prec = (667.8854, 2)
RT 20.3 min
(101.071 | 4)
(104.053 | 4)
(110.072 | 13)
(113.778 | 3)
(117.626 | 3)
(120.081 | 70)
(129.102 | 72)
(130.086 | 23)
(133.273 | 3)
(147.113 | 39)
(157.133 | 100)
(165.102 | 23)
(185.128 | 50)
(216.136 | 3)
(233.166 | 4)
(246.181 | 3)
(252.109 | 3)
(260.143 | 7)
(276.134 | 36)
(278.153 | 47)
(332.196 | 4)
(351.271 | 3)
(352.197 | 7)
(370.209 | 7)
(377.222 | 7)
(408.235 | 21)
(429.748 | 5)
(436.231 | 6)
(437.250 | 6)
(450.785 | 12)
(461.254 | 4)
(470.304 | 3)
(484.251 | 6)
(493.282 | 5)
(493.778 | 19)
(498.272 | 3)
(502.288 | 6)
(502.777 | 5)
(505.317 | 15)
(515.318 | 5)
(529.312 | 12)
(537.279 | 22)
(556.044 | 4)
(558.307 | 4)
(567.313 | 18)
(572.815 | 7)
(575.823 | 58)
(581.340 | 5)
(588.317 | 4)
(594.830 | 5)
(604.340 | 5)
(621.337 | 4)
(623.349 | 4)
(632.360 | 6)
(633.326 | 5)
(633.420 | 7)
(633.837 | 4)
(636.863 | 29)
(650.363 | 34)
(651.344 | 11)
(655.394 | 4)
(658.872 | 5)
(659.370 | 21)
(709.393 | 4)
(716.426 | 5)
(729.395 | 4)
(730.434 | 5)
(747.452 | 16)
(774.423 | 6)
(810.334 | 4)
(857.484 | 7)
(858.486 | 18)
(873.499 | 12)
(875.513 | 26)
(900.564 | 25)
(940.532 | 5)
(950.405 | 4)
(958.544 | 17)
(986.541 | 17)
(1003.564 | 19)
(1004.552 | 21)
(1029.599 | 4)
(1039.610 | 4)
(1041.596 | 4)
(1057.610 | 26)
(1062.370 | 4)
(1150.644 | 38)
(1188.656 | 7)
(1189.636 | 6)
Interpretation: AIFQQNKKVMK, firm
PTMs: none
Molecular formula: C60H103N17O15S
Bonds covered: 9 of 10
Protein: Zinc finger BED domain-containing protein 4 (ZBED4, O75132)
Species: Homo sapiens
Measured neutral mass: 1333.756 Da
Residues whose order the peaks leave open: N6-K7
Annotated peaks: 101.07: Imm-Q | 104.05: Imm-M | 120.08: Imm-F | 129.10: y1-H2O | 130.09: y1-NH3 | 147.11: y1 | 157.13: a2 | 185.13: b2 | 260.14: y2-H2O | 276.13: internal FQ | 278.15: y2 | 332.20: b3 | 377.22: y3 | 429.75: y7-NH3²⁺ | 493.78: y8-NH3²⁺ | 502.29: y8²⁺ | 505.32: y4 | 529.31: b9²⁺ | 567.31: y9-NH3²⁺ | 575.82: y9²⁺ | 588.32: b5 | 594.83: b10²⁺ | 632.36: y10²⁺ | 658.87: precursor-H2O²⁺ | 659.37: precursor-NH3²⁺ | 730.43: y6-NH3 | 747.45: y6 | 858.49: y7-NH3 | 875.51: y7 | 940.53: b8-H2O | 958.54: b8 | 986.54: y8-NH3 | 1003.56: y8 | 1039.61: b9-H2O | 1057.61: b9 | 1150.64: y9 | 1188.66: b10

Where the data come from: In terms of species, the sample is from Homo sapiens. Tandem mass spectra were obtained by HCD.